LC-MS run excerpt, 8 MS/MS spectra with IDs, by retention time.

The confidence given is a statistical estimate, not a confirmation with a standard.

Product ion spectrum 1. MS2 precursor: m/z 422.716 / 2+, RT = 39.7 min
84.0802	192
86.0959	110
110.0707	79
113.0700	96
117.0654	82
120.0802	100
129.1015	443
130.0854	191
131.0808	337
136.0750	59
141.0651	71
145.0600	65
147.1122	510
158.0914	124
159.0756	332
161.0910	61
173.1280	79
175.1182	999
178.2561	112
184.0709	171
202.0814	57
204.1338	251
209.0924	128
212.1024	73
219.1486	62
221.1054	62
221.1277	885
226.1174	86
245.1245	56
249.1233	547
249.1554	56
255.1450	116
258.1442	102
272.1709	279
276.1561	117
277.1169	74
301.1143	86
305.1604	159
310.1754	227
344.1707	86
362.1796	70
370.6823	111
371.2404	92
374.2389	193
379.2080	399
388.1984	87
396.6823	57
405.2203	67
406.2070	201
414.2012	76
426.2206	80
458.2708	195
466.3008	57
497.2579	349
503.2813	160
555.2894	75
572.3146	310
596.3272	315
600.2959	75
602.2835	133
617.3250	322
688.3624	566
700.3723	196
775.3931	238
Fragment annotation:
175.1182  y1 +R
272.1709  y2 +P
371.2404  y3 +V
458.2708  y4 +S
572.3146  y5 +N
700.3723  y7 +GA
145.0600  b2 +GS
202.0814  b3 +G
158.0914  y1-NH3
255.1450  y2-NH3
221.1277  y4-NH3²⁺
555.2894  y5-NH3
184.0709  b3-H2O
117.0654  a2
414.2012  precursor-NH3²⁺
First choice: GSGANSVPR
Certainty: secure, 99%
Calculated monoisotopic mass: 843.4199 Da

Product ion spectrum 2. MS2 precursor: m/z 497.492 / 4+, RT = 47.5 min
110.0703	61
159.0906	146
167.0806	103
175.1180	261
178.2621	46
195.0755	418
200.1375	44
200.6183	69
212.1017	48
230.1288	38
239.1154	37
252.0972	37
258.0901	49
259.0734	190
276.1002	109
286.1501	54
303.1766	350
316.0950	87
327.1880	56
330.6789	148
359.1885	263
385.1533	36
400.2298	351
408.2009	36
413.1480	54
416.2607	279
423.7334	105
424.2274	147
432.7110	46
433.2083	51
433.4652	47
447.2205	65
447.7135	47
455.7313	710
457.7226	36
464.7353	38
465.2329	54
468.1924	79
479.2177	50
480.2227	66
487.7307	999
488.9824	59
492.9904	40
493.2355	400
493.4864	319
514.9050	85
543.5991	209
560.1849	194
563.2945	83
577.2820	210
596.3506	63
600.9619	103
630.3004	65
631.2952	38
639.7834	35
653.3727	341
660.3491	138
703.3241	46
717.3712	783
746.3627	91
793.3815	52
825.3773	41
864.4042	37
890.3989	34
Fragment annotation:
175.1180  y1 +R
303.1766  y2 +Q
400.2298  y3 +P
200.6183  y3²⁺
825.3773  y6 +NC[+71.0371]H
746.3627  y12²⁺
543.5991  y13³⁺ +H
577.2820  y14³⁺ +T
600.9619  y15³⁺ +A
286.1501  y2-NH3
631.2952  y10-NH3²⁺
630.3004  b11-NH3²⁺
230.1288  a2
492.9904  precursor-H2O⁴⁺
493.2355  precursor-NH3⁴⁺
110.0703  H immonium
159.0906  W immonium
493.4864  precursor-NH3⁴⁺ 13C
First choice: WATHGRPEQVNC[+71.0371]HPQR
Certainty: probable, 90%

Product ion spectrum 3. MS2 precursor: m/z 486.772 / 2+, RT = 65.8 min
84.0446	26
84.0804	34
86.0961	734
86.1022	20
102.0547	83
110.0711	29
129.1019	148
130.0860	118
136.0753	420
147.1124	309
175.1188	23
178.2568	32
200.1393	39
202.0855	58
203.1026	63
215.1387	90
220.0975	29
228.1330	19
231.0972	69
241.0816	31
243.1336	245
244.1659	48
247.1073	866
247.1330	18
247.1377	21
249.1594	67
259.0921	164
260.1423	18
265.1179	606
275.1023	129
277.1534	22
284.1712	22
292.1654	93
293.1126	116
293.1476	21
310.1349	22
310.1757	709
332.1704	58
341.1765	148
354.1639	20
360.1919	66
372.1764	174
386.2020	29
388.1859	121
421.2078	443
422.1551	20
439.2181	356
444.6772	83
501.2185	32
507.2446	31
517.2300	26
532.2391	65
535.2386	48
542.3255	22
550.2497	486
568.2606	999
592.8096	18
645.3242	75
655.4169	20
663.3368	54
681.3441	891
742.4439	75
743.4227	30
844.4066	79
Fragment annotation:
147.1124  y1 +K
244.1659  y2 +P
542.3255  y5 +ANI
655.4169  y6 +I
742.4439  y7 +S
231.0972  b2 +TE
129.1019  y1-H2O
130.0860  y1-NH3
203.1026  a2
84.0446  E-H2O immonium
84.0804  K-NH3 immonium
86.0961  L/I immonium
102.0547  E immonium
First choice: TESIANIPK
Certainty: probable, 90%
Calculated monoisotopic mass: 971.5288 Da

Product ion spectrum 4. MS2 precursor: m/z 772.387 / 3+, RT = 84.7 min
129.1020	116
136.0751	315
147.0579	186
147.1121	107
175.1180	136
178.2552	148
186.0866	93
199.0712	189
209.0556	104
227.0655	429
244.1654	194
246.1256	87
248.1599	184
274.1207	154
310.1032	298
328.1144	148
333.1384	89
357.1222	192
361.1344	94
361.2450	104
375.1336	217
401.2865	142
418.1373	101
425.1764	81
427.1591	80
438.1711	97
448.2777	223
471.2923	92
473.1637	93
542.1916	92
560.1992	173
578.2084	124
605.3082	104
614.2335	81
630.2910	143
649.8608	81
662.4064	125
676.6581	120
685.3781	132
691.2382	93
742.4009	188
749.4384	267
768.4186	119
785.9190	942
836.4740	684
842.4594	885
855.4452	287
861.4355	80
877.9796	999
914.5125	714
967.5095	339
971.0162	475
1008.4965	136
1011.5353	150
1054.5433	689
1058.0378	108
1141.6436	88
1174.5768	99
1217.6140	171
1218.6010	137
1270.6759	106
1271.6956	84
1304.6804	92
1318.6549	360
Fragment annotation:
175.1180  y1 +R
401.2865  y3 +II
649.8608  y12²⁺
685.3781  y13²⁺ +A
742.4009  y14²⁺ +N
785.9190  y15²⁺ +S
842.4594  y16²⁺ +I
877.9796  y17²⁺ +A
971.0162  y18²⁺ +W
1058.0378  y19²⁺ +C[+71.0371]
375.1336  b3 +EAC[+71.0371]
357.1222  b3-H2O
614.2335  b5-H2O
First choice: EAC[+71.0371]WAISNASSGGLQRPDIIR
Certainty: probable, 90%

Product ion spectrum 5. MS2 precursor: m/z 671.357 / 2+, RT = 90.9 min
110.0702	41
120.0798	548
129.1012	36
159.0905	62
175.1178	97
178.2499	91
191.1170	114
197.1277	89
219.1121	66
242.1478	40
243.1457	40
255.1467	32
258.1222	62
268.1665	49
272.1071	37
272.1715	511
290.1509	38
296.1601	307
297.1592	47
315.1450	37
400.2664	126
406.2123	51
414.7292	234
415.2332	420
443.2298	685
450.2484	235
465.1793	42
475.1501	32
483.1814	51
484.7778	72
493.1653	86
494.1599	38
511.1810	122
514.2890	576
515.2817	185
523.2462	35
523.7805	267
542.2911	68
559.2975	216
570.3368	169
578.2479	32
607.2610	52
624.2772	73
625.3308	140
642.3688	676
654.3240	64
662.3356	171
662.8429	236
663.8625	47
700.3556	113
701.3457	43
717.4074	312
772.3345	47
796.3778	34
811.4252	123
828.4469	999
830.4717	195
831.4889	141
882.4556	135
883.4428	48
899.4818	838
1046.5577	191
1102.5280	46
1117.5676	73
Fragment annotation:
175.1178  y1 +R
272.1715  y2 +P
400.2664  y3 +K
642.3688  y5 +QN
828.4469  y6 +W
414.7292  y6²⁺
899.4818  y7 +A
450.2484  y7²⁺
1046.5577  y8 +F
523.7805  y8²⁺
559.2975  y9²⁺ +A
296.1601  b3 +(-17.03)-QIA
443.2298  b4 +F
255.1467  y2-NH3
811.4252  y6-NH3
406.2123  y6-NH3²⁺
882.4556  y7-NH3
197.1277  a2
268.1665  a3
415.2332  a4
662.8429  precursor-NH3²⁺
191.1170  int AF-CO
219.1121  int AF
243.1457  int NK
258.1222  int AW
290.1509  int AFA
315.1450  int WQ
120.0798  F immonium
159.0905  W immonium
First choice: (-17.03)-QIAFAWQNKPR
Certainty: secure, 99%
Calculated monoisotopic mass: 1340.6990 Da

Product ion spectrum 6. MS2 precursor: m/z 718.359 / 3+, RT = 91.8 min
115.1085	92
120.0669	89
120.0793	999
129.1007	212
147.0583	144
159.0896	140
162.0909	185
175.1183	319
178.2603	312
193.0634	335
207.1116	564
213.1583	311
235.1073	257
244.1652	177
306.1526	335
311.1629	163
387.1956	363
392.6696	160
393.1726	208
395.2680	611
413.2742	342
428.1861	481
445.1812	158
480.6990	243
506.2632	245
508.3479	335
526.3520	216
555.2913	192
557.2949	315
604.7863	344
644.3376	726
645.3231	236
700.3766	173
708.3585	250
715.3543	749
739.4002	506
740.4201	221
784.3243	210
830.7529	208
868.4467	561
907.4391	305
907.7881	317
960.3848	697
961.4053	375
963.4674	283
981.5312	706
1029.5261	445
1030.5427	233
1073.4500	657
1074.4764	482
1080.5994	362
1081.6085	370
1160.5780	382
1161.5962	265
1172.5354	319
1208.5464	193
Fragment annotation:
555.2913  y5
739.4002  y7 +AI
868.4467  y8 +E
981.5312  y9 +L
1080.5994  y10 +V
963.4674  y17²⁺
445.1812  b7²⁺
960.3848  b8 +A
480.6990  b8²⁺
1073.4500  b9 +I
1172.5354  b10 +V
129.1007  y1-H2O
1081.6085  y10 13C
First choice: RADEENC[+71.0371]AIVLEAIAEHAK
Certainty: probable, 90%

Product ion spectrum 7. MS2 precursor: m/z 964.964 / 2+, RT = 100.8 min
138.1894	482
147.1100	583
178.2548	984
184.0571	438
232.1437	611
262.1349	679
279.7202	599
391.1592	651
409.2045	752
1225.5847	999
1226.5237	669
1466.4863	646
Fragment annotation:
147.1100  y1 +K
262.1349  y2 +D
409.2045  y3 +F
1225.5847  y10
391.1592  b3 +FEN
First choice: FENSIIM(+15.99)GQGQWIFDK
Certainty: probable, 90%
Calculated monoisotopic mass: 1927.9138 Da

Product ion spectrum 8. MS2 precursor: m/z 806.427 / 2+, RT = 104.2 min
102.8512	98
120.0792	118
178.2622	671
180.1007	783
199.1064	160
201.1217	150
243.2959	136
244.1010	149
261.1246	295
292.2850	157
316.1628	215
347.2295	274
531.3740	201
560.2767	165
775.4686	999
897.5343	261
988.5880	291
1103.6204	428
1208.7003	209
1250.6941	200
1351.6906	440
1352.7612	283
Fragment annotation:
347.2295  y3 +SLK
775.4686  y7
988.5880  y9 +NV
1103.6204  y10 +D
1250.6941  y11 +F
261.1246  b2 +LM(+15.99)
560.2767  b5-CH4SO
120.0792  F immonium
First choice: LM(+15.99)TFDNVPFAISLK
Certainty: probable, 90%
Calculated monoisotopic mass: 1610.8378 Da

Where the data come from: Conditions of this sample: organism: Saccharomyces cerevisiae. Protease: trypsin. Fragmentation = HCD.